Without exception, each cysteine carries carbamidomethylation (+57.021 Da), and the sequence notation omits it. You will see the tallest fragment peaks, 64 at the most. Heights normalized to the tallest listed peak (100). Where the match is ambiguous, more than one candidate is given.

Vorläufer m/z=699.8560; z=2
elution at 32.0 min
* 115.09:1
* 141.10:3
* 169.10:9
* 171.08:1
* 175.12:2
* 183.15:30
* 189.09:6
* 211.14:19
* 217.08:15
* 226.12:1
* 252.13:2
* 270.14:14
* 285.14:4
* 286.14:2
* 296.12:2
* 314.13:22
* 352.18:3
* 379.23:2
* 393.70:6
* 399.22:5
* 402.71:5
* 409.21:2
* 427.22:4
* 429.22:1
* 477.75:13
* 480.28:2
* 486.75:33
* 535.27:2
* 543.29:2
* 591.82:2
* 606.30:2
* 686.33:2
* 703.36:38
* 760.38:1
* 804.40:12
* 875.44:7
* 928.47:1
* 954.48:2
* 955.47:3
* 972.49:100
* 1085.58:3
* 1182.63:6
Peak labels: 175.12 is y1, 535.27 is y4, 606.30 is y5, 703.36 is y6, 352.18 is y6^2, 804.40 is y7, 402.71 is y7^2, 875.44 is y8, 972.49 is y9, 486.75 is y9^2, 1085.58 is y10, 543.29 is y10^2, 1182.63 is y11, 591.82 is y11^2, 217.08 is b2, 314.13 is b3, 427.22 is b4, 686.33 is y6-NH3, 393.70 is y7-H2O^2, 429.22 is y8-H2O^2, 954.48 is y9-H2O, 955.47 is y9-NH3, 477.75 is y9-H2O^2, 296.12 is b3-H2O, 409.21 is b4-H2O, 189.09 is a2, 286.14 is a3, 399.22 is a4, 141.10 is int(PA-CO), 169.10 is int(PA), 183.15 is int(PL-CO), 211.14 is int(PL), 252.13 is int(PAT-H2O), 270.14 is int(PAT), 379.23 is int(PLPA), 480.28 is int(PLPAT)
Sequences that fit: {"SEPLPATPASCLR": "99%"}
Error: +0.1 ppm; Bond coverage: 9 of 12; Neutral mass: 1397.697 Da

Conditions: Recorded for this sample: run type: standard. Method used for fragmentation: HCD. Material: synthetic peptides.